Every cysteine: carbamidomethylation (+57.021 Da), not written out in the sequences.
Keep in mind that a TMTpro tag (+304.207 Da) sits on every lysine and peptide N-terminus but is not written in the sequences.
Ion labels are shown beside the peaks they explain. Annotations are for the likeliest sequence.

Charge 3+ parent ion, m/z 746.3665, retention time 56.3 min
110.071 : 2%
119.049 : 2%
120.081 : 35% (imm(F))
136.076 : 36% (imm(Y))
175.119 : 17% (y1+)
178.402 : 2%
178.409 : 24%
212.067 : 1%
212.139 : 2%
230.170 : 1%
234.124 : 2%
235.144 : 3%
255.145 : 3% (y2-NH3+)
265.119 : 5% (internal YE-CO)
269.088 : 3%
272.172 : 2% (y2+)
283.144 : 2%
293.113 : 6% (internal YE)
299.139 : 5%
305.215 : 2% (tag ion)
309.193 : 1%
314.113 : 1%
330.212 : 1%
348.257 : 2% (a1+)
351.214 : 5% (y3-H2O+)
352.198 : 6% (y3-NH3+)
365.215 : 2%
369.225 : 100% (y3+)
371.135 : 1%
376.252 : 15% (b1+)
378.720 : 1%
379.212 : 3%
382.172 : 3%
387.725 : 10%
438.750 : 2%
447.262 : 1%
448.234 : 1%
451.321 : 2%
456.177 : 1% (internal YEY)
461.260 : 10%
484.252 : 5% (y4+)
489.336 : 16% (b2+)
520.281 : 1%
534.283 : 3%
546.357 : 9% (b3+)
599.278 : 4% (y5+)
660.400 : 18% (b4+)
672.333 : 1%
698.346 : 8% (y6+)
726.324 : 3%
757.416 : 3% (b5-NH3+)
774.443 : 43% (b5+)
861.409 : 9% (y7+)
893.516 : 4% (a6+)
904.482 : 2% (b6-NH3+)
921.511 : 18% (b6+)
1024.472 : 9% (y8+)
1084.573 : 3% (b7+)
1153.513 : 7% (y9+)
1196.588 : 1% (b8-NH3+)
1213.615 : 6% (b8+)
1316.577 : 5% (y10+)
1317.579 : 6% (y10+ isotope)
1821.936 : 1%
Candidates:
  ALGNNFYEYYVDDPPR (prob. 0.99)
Modifications: only the fixed ones
Molecular formula: C97[13C]7H146N22[15N]2O31
Monoisotopic mass: 2236.0761 Da
Error: +0.7 ppm
Explained intensity: 80%
Bond coverage: 15 of 15
Protein's organism: Homo sapiens
Observed mass: 2236.078 Da

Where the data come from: The material is from Homo sapiens. Enzyme used for proteolysis: trypsin. The fragmentation method was HCD, and the measurements were made on Orbitrap Fusion Lumos.